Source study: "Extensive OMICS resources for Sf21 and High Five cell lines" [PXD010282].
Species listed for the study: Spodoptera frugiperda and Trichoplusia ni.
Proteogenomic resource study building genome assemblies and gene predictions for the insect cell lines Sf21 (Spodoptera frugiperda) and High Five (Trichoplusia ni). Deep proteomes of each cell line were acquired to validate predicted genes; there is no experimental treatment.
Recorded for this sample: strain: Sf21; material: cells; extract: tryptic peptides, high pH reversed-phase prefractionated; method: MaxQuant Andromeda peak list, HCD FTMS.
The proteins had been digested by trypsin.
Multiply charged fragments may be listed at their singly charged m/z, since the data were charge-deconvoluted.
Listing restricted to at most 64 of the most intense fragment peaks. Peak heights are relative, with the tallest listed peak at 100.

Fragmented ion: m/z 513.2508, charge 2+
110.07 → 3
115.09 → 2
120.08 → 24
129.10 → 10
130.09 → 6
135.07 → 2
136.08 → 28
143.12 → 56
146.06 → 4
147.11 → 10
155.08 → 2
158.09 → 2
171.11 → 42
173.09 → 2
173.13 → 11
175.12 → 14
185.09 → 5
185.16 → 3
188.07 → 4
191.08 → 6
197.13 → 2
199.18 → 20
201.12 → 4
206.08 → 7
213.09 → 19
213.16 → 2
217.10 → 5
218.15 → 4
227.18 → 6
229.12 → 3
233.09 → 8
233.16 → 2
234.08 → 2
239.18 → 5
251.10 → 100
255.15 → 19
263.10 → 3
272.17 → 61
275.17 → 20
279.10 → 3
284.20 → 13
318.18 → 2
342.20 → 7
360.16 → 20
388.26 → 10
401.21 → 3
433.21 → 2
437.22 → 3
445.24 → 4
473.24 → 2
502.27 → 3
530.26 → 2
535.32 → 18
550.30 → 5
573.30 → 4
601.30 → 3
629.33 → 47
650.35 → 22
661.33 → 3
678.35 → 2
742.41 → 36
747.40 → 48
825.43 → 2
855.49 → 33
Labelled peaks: 147.11 (y1 +K) | 218.15 (y2 +A) | 275.17 (y3 +G) | 388.26 (y4 +L) | 535.32 (y5 +F) | 650.35 (y6 +D) | 747.40 (y7 +P) | 279.10 (b2 +DY) | 129.10 (y1-H2O) | 130.09 (y1-NH3) | 201.12 (y2-NH3) | 251.10 (a2) | 318.18 (internal FLG) | 360.16 (internal PDF) | 433.21 (internal DFLG) | 473.24 (internal PDFL) | 530.26 (internal PDFLG) | 601.30 (internal PDFLGA) | 120.08 (immonium F) | 136.08 (immonium Y)
Rank 1: DYPDFLGAK - 0.99
PTMs: none; Formula: C48H68N10O15; Calculated mass: 1024.4866 Da; Share of listed intensity explained: 41%; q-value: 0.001; Measured neutral mass: 1024.487 Da; Order taken from the database: D1-Y2